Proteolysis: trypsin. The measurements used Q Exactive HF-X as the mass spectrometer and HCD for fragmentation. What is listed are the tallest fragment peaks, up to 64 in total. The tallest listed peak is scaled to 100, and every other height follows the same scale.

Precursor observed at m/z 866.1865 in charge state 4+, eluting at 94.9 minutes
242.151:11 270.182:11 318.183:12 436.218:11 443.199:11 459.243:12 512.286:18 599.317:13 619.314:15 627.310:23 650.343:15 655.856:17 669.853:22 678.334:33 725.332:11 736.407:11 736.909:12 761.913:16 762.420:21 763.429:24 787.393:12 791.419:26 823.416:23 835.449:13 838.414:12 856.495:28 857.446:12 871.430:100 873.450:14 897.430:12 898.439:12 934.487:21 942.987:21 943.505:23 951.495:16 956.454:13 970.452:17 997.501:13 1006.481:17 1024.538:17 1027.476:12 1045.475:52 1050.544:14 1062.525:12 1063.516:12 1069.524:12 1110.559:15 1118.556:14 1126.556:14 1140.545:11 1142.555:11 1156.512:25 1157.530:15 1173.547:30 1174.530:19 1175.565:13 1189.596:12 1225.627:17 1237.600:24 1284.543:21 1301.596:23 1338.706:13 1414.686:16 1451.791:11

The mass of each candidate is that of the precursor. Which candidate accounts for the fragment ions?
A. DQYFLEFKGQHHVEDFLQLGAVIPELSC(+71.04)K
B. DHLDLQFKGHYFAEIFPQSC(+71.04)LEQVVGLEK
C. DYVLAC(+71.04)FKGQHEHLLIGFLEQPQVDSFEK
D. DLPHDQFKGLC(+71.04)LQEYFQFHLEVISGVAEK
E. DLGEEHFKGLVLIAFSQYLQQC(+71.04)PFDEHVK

E fits best. Matched fragment ions of the b and y series: 0 for A, 2 for B, 1 for C, 0 for D and 20 for E.

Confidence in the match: 0.90
Labelled peaks: 242.151: int LQ; 270.182: int GLV; 436.218: y7^2; 512.286: y4; 627.310: y5; 669.853: b12^2; 761.913: b14^2; 762.420: b14^2 13C; 835.449: b15^2; 871.430: y7; 934.487: b17-17^2; 942.987: b17^2; 956.454: b8; 970.452: y15^2; 1024.538: b18^2; 1027.476: y8-18; 1045.475: y8; 1062.525: y17^2; 1110.559: y18-17^2; 1126.556: b10; 1156.512: y9-17; 1173.547: y9; 1225.627: b11; 1284.543: y10-17; 1301.596: y10; 1338.706: b12; 1414.686: y11; 1451.791: b13